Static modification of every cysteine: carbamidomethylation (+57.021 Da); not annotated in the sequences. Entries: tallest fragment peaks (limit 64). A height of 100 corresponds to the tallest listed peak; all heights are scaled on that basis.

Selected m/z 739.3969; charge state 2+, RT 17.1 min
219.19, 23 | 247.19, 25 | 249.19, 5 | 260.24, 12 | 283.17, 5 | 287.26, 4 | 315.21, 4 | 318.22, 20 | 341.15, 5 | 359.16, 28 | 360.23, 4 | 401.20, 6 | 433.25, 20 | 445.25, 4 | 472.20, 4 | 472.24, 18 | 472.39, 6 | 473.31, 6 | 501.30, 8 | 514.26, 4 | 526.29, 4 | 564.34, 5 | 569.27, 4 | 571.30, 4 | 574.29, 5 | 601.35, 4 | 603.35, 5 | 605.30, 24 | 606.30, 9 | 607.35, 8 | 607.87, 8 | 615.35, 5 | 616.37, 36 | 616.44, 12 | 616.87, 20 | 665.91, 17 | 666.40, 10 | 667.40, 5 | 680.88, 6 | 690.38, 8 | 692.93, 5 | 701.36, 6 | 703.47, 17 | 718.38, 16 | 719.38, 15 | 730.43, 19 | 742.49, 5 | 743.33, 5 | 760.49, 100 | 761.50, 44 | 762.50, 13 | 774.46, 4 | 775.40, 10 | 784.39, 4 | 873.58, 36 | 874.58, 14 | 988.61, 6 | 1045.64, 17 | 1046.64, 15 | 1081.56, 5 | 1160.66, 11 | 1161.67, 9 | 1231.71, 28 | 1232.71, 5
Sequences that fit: {"FVADGDIGSGSVIIK": "99%"}
PTMs: none
Molecular formula: C66H108N16O22
Precursor mass error: -2.1 ppm
Explained intensity: 68%
Bond coverage: 11 of 14
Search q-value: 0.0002
Protein match: Proliferating cell nuclear antigen (POL30, P15873)
Precursor neutral mass: 1476.779 Da
Residues the ladder does not order: G10-S11, V12-I13, I14-K15
Annotated peaks: 760.49 is y8, 761.50 is y8 isotope, 873.58 is y9, 616.37 is y6, 1231.71 is y13, 247.19 is b2, 605.30 is b6, 219.19 is a2, 433.25 is b4, 318.22 is b3, 730.43 is precursor-H2O++, 472.24 is b5-H2O, 1045.64 is y11, 665.91 is y14++, 703.47 is y7, 718.38 is b7, 874.58 is y9 isotope, 260.24 is y2, 1160.66 is y12, 775.40 is b8, 606.30 is b6 isotope, 1161.67 is y12 isotope, 690.38 is a7, 701.36 is b7-NH3, 472.39 is y4, 988.61 is y10, 742.49 is y8-H2O, 1232.71 is y13 isotope

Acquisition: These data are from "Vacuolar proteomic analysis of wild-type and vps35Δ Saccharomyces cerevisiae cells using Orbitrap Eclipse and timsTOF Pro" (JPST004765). Sample: Saccharomyces cerevisiae. Sample details: strain: BY4741; material: isolated vacuoles; genotype: wild type; time: stationary phase. The proteins had been digested by trypsin. Fragment m/z values are accurate only to about 0.5.